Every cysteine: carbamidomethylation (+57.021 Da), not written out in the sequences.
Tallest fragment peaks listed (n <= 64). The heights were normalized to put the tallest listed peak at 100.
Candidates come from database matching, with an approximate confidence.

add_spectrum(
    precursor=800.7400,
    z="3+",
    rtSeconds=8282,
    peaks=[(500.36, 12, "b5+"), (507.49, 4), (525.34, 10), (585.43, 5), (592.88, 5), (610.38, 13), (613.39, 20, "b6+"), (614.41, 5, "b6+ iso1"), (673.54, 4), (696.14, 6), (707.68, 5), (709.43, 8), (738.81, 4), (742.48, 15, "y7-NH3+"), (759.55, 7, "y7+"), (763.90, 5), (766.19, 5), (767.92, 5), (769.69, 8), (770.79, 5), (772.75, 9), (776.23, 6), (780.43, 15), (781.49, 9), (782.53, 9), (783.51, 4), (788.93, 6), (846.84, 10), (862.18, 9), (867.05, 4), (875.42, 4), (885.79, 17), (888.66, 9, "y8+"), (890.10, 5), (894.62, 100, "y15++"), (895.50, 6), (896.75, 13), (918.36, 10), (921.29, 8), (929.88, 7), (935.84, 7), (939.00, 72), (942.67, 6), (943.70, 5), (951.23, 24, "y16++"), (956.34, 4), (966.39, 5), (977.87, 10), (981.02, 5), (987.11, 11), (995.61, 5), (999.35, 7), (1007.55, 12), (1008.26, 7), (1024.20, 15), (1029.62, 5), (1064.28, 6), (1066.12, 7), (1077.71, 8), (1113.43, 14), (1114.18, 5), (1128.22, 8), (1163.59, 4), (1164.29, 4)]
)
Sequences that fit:
1. AAMLLIPEPWLYNEANDANVR [0.90]
PTMs: none
Error: +1.6 ppm
Explained intensity: 29%
Taxon: Staphylococcus aureus
Observed mass: 2399.198 Da
Residues whose order the peaks leave open: A1-L5, P7-N13, A15-R21

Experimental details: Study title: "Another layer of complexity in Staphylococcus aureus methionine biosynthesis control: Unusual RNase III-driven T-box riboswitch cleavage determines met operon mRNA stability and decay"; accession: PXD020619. Sample organism: Staphylococcus aureus subsp. aureus str. Newman. The digesting enzyme was trypsin. Fragmentation by CID. Fragment m/z values are accurate only to about 0.5.